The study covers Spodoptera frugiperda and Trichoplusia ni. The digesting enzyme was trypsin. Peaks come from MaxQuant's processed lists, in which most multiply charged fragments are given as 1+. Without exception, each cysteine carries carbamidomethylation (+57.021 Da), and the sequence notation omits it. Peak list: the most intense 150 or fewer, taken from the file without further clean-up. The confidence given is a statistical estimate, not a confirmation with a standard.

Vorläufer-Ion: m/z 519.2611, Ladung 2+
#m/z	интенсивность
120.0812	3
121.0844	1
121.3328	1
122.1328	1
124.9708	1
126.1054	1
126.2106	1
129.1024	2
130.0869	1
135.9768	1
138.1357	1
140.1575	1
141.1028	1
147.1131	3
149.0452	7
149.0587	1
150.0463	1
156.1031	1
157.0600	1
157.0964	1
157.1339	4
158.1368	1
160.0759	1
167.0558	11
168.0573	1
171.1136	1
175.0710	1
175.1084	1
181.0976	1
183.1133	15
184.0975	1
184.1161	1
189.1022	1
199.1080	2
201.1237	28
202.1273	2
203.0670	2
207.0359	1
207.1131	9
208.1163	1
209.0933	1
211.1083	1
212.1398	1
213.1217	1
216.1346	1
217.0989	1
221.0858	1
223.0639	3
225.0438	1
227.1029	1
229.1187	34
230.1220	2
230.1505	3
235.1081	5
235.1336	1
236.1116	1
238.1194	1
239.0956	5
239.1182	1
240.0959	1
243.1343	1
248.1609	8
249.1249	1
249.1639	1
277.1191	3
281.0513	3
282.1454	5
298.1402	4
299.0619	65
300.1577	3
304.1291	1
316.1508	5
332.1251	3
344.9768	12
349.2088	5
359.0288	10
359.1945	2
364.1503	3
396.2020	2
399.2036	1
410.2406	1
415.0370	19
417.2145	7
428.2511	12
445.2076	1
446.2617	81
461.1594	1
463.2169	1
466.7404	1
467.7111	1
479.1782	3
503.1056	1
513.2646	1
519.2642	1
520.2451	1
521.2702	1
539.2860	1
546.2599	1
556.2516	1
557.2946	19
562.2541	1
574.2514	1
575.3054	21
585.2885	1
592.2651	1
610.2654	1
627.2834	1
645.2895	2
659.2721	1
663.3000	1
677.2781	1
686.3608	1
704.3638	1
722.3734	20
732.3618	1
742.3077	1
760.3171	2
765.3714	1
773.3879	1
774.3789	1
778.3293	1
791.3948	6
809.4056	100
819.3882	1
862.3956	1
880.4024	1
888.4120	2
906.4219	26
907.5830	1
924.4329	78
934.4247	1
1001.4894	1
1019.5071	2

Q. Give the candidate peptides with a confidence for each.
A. LDSFEPTTK
Confidence: high

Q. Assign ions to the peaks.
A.
ion	m/z
imm(F)	120.0812
imm(F) M+1	121.0844
y1-H2O	129.1024
y1-NH3	130.0869
y1	147.1131
int. PT-CO	171.1136
int. DS-CO	175.0710
int. PT-H2O	181.0976
int. PT	199.1080
a2	201.1237
a2 M+1	202.1273
int. DS	203.0670
int. SF-CO	207.1131
int. SF-CO M+1	208.1163
int. EP-H2O	209.0933
b2-H2O	211.1083
int. SF-H2O	217.0989
int. EP	227.1029
b2	229.1187
b2 M+1	230.1220
y2-H2O	230.1505
int. SF	235.1081
int. SF M+1	236.1116
y2	248.1609
int. FE-CO	249.1249
y2 M+1	249.1639
int. FE	277.1191
int. PTT-H2O	282.1454
b3-H2O	298.1402
int. PTT	300.1577
b3	316.1508
y3	349.2088
int. SFE	364.1503
y7-H2O(2+)	396.2020
y4-H2O	428.2511
b4-H2O	445.2076
y4	446.2617
b4	463.2169
int. DSFE	479.1782
precursor(2+)	519.2642
y5-H2O	557.2946
b5-H2O	574.2514
y5	575.3054
b5	592.2651
y6-H2O	704.3638
y6	722.3734
y7-H2O	791.3948
y7	809.4056
y8-H2O	906.4219
y8	924.4329

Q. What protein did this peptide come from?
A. Eukaryotic translation initiation factor 3 subunit J (LOC113505388, A0A7E5WTG1, Trichoplusia ni), residues 127 to 135.

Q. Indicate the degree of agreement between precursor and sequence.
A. That is an error of 0.0 ppm, since the calculated m/z is 519.2611.